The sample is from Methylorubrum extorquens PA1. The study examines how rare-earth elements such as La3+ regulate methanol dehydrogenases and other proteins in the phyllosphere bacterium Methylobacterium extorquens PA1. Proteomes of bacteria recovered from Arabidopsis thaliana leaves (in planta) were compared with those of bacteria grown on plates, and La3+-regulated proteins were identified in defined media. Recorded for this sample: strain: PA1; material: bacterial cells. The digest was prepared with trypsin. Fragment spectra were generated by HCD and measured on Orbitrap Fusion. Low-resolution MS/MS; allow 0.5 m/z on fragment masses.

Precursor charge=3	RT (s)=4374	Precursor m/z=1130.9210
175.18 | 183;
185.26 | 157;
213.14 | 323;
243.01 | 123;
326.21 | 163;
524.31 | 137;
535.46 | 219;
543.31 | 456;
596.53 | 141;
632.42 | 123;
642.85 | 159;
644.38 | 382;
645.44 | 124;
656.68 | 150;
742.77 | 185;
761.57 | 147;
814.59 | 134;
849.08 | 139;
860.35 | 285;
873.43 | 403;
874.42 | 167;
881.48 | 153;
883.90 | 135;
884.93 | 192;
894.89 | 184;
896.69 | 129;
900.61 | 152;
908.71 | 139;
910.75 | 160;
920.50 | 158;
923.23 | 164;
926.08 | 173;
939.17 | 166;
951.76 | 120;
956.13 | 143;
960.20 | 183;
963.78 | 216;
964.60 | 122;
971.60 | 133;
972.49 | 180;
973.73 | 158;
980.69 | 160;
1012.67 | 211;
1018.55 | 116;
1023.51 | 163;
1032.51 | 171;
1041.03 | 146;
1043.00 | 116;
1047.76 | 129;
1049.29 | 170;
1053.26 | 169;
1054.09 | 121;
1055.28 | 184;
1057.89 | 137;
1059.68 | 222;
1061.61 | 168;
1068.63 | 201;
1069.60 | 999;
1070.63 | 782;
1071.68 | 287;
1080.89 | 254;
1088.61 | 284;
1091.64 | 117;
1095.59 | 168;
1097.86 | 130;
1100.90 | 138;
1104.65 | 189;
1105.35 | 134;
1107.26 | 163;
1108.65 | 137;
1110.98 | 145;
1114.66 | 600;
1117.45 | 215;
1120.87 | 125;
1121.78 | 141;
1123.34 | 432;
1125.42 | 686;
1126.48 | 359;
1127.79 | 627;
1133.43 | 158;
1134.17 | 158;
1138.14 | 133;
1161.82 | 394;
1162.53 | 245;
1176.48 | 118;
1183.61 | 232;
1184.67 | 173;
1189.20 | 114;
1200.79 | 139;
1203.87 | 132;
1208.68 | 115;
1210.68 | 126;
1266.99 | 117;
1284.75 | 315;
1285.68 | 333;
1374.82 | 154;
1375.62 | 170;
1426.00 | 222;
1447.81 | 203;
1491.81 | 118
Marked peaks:
175.18	y1
185.26	a2
213.14	b2
326.21	b3
524.31	b5-H2O
535.46	y10++
543.31	y5
644.38	y6
645.44	y6 M+1
873.43	y8
874.42	y8 M+1
963.78	y17++ or b18-H2O++
972.49	y9
1012.67	b9
1069.60	y10
1070.63	y10 M+1
1104.65	b20++
1108.65	b10-NH3
1161.82	b21++
1183.61	y11
1184.67	y11 M+1
1284.75	y12
1375.62	y25++
1447.81	y13
Suggested sequence: VILESVKDKLPGSVFTETYTNPVNDTPEAAR
P(correct): 99%
Could also be: -
PTMs: none
Calculated monoisotopic mass: 3389.7355 Da
Explained intensity: 33%
Bond coverage: 13 of 30
Precursor neutral mass: 3389.741 Da
Residues the ladder does not order: V1-I2, E4-V6, K7-K9, L10-T18, N24-D25, P27-A30